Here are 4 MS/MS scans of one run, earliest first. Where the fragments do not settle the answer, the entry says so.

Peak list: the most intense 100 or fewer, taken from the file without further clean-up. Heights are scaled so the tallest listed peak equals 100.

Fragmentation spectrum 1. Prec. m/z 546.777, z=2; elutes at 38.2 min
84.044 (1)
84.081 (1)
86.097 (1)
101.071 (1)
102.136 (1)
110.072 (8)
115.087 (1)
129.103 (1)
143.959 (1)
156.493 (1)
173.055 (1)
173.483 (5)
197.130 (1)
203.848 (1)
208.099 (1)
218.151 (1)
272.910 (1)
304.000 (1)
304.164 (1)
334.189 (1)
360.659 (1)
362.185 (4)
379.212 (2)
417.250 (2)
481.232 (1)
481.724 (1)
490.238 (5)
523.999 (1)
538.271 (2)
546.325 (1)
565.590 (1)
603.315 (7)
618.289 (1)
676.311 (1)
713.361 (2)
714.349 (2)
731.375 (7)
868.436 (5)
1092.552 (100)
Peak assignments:
417.250	y3
603.315	y5
731.375	y6
868.436	y7
362.185	b3
676.311	b6
481.232	b8++
713.361	y6-H2O
714.349	y6-NH3
208.099	b2-NH3
84.044	a1
197.130	a2
334.189	a3
538.271	p-NH3++
1092.552	p
379.212	internal IHQ
86.097	imm L/I
101.071	imm Q
110.072	imm H
Possible peptides: {"[Gln->pyro-Glu]-QIHQGEERL": 0.99}

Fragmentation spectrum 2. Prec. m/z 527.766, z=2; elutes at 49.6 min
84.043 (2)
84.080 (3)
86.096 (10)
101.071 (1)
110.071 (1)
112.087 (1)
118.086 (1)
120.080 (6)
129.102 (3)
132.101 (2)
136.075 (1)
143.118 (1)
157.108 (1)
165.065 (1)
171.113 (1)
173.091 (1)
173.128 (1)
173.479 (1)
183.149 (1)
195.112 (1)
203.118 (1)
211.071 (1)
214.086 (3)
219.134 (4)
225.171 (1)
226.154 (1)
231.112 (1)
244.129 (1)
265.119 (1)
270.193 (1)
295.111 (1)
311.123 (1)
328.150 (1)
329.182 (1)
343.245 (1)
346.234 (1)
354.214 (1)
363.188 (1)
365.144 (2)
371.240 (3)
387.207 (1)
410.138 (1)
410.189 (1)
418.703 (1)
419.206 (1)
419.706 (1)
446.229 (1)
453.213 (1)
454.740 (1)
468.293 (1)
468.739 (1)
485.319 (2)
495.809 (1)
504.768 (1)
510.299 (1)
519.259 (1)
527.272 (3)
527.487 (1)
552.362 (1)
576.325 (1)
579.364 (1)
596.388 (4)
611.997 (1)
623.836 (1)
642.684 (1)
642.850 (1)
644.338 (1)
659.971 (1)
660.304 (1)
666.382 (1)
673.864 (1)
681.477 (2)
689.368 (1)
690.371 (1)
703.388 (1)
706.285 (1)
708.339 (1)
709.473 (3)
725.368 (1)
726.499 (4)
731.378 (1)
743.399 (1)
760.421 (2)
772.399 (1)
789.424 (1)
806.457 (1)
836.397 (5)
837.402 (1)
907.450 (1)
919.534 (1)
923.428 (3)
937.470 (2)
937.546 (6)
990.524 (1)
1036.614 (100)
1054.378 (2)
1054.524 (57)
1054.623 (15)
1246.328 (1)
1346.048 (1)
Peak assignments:
132.101	y1
219.134	y2
760.421	y7
907.450	y8
295.111	b2
410.138	b3
708.339	b6
836.397	b7
418.703	b7++
923.428	b8
329.182	y3-H2O
743.399	y7-NH3
231.112	b2-CH4SO
644.338	b6-CH4SO
772.399	b7-CH4SO
410.189	b7-NH3++
453.213	b8-H2O++
1054.524	p
84.080	imm K-NH3
86.096	imm L/I
101.071	imm Q
120.080	imm F
419.206	b7++ M+1
419.706	b7++ M+2
837.402	b7 M+1
Possible peptides: {"FM[Oxidation]DKGLQSI": 0.55, "FM[Oxidation]NSVIQSL": 0.35}
The fragments do not clearly separate these candidates.

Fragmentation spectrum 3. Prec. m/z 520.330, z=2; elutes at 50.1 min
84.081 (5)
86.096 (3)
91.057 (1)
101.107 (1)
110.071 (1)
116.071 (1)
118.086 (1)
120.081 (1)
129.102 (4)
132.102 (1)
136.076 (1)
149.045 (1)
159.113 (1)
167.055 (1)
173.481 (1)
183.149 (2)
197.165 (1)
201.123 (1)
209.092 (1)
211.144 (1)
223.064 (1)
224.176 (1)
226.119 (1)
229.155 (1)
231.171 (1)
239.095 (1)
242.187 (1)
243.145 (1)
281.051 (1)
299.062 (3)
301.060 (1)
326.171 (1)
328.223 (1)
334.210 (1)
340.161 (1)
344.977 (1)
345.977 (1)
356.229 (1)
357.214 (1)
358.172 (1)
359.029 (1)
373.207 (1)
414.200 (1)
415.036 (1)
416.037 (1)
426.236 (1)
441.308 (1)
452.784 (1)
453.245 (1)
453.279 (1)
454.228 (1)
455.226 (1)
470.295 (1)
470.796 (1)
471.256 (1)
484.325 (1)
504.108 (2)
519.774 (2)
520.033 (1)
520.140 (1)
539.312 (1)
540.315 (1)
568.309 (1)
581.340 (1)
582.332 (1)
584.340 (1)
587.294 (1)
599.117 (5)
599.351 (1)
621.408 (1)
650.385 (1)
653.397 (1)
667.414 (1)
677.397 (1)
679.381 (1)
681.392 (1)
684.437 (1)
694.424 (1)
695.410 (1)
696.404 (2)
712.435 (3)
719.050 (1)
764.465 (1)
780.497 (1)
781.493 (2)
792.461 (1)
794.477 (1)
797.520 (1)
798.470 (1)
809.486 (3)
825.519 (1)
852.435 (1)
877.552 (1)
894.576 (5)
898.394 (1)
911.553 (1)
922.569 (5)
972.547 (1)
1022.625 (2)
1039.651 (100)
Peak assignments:
118.086	y1
231.171	y2
328.223	y3
441.308	y4
798.470	y7
911.553	y8
242.187	b2
356.229	b3
484.325	b4
599.351	b5
712.435	b6
809.486	b7
922.569	b8
224.176	b2-H2O
581.340	b5-H2O
694.424	b6-H2O
695.410	b6-NH3
792.461	b7-NH3
452.784	b8-H2O++
453.279	b8-NH3++
101.107	a1
684.437	a6
781.493	a7
894.576	a8
1039.651	p
84.081	imm K-NH3
86.096	imm L/I
Possible peptides: {"KINKDLPLV": 0.90}

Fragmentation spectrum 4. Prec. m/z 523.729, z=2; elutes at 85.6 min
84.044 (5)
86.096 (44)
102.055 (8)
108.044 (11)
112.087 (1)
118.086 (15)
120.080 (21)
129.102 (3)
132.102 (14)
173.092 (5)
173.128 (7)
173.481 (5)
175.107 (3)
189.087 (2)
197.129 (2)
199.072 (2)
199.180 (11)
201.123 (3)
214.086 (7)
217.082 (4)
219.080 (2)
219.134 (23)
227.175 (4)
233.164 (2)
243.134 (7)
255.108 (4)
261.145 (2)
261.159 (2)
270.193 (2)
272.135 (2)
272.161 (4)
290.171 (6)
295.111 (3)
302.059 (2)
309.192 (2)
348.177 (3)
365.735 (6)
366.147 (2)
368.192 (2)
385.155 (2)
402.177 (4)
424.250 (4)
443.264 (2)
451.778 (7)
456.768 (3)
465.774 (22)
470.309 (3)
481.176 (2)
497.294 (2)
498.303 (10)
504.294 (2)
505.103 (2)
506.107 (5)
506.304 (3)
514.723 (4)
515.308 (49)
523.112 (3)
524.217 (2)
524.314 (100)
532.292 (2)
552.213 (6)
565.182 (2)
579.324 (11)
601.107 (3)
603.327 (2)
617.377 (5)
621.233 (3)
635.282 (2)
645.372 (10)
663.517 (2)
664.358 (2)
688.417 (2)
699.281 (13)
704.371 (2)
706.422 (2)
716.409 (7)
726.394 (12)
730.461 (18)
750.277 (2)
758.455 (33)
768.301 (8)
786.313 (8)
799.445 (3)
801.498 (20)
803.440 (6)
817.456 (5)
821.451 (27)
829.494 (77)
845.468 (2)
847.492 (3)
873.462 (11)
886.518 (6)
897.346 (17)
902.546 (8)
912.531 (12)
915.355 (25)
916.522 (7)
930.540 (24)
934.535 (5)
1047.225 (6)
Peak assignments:
132.102	y1
261.145	y2
348.177	y3
295.111	b2
366.147	b3
481.176	b4
552.213	b5
699.281	b6
786.313	b7
915.355	b8
243.134	y2-H2O
635.282	b6-CH4SO
768.301	b7-H2O
897.346	b8-H2O
524.217	a5
514.723	p-H2O++
84.044	imm E-H2O
86.096	imm L/I
102.055	imm E
120.080	imm F
Possible peptides: {"FM[Oxidation]ADAFSEL": 0.99}
Likely co-fragmented peptide: LLDRFLATV, charge 2, m/z 524.31; its peaks: y1 118.086, y2 219.134, b2 227.175, y3 290.171, b4 498.303, b5 645.372, y6 706.422, b6 758.455, y7 821.451, b7 829.494, b8 930.540, y8 934.535

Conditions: Biological source: Homo sapiens. Sample conditions: run type: fraction series; strain: SK-N-MC expressing HLA-A*02:01; material: cells; health: Ewing sarcoma; treatment: untreated; extract: HLA class I peptides (bb7.2 immunoprecipitation); fraction: 1. The experiment did not involve protease digestion of the sample. What were the spectra measured on? Orbitrap Fusion.